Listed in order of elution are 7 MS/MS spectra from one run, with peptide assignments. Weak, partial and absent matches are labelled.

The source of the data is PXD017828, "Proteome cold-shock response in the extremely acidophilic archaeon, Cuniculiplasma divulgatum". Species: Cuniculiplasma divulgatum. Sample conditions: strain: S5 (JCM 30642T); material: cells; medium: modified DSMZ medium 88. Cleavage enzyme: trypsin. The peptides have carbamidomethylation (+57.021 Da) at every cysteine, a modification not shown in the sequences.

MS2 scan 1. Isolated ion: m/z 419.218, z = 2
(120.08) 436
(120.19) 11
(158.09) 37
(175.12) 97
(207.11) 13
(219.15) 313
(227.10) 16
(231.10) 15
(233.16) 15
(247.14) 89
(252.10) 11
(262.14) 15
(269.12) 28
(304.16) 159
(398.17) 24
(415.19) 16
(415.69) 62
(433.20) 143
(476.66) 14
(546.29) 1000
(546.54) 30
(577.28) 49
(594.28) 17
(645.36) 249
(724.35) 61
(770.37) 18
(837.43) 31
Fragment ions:
- 262.14: y2
- 577.28: y5
- 724.35: y6
- 233.16: a2
- 837.43: parent
Best hit: IFSDIDK - 65%; else LFSDIDK - 5%; else something else - 30%
Leucine and isoleucine cannot be told apart here.

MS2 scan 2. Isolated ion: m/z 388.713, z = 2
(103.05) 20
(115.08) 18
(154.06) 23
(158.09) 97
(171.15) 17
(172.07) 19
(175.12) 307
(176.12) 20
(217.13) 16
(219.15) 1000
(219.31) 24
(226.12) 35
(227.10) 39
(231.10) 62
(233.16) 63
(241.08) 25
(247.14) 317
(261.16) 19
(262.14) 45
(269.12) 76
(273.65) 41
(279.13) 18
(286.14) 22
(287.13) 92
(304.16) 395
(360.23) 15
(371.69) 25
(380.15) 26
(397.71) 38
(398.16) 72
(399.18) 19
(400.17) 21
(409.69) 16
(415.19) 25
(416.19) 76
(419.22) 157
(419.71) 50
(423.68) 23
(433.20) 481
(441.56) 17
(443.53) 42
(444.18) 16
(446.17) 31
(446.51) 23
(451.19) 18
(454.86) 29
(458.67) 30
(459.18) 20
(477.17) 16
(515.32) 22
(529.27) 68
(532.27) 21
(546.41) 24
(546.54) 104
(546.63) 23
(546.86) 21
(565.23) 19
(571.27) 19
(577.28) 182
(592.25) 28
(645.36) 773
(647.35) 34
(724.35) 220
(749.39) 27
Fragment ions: no ion series assigned
Best hit: unassigned

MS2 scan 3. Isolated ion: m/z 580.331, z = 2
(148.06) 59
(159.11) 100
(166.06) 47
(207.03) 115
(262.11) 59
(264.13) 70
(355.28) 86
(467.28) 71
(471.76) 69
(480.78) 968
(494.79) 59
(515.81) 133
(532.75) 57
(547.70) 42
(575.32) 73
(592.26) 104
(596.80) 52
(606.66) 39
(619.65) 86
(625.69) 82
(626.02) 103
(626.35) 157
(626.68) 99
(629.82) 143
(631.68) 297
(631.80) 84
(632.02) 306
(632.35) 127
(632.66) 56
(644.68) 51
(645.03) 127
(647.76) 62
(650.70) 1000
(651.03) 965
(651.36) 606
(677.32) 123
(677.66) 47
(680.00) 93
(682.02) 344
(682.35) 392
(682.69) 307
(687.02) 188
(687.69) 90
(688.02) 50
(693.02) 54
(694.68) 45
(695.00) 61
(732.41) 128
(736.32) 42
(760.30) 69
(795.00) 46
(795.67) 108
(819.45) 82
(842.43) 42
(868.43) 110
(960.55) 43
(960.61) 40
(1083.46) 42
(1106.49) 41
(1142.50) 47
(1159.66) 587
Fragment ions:
- 632.35: y5
- 471.76: y8-NH3^2
- 1159.66: parent
Best hit: SLVEVVEKEK - 35%; else something else - 65%

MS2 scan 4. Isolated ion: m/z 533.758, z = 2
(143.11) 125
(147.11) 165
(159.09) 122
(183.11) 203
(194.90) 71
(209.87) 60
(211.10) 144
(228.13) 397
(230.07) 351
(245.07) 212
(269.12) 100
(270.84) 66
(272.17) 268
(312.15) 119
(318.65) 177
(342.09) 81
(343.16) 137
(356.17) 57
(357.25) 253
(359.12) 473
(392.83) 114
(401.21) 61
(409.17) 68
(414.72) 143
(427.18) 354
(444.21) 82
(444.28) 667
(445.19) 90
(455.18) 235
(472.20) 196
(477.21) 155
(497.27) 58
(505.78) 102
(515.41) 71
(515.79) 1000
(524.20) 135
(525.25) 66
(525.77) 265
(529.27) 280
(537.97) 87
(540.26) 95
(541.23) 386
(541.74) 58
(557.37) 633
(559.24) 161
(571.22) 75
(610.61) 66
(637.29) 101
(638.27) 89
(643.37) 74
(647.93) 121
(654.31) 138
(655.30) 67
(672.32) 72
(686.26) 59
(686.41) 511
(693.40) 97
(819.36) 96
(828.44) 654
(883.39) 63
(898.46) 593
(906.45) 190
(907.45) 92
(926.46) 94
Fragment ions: no ion series assigned
Best hit: no confident match

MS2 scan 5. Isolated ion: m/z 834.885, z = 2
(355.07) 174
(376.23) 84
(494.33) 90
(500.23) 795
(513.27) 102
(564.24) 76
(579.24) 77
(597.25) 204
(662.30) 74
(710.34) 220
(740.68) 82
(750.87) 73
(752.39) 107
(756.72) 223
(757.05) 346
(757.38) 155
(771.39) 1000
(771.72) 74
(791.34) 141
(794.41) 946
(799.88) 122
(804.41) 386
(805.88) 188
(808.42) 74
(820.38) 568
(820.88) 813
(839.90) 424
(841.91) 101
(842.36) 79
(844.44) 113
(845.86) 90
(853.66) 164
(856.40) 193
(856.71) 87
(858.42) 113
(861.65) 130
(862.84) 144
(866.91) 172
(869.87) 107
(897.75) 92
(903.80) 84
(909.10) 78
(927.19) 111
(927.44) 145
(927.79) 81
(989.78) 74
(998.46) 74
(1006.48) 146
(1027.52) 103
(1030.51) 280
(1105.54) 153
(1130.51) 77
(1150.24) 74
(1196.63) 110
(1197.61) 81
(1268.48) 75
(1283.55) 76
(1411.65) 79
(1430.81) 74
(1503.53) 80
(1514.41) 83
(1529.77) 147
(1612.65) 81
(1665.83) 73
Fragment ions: no ion series assigned
Best hit: unknown

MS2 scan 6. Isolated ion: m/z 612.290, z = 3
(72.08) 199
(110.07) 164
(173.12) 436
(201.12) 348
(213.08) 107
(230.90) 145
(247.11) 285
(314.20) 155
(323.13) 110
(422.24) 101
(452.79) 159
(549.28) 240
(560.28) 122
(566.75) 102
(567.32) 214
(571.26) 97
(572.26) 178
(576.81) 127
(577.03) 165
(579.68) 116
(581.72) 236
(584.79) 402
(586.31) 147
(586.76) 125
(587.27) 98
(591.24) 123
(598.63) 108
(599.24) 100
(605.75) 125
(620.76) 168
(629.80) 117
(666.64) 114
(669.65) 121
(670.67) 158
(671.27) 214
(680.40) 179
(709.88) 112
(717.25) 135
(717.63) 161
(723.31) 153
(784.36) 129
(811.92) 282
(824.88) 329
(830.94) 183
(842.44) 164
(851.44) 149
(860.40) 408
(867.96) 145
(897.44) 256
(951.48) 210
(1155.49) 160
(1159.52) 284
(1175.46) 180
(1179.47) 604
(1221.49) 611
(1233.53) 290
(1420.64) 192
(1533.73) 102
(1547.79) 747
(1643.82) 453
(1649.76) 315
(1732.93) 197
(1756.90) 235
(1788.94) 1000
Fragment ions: no ion series assigned
Best hit: no confident match

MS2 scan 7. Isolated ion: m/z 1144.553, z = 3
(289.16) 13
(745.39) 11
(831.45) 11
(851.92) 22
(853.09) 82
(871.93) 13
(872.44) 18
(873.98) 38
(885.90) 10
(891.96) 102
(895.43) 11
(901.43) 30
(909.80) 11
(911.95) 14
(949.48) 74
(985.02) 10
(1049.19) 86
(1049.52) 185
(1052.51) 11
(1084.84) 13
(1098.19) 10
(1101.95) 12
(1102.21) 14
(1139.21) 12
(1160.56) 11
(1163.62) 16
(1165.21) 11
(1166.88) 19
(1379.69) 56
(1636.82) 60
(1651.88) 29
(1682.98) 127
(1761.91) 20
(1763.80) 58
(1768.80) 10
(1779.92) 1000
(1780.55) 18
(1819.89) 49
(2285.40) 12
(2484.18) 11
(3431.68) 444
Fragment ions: no ion series assigned
Best hit: none found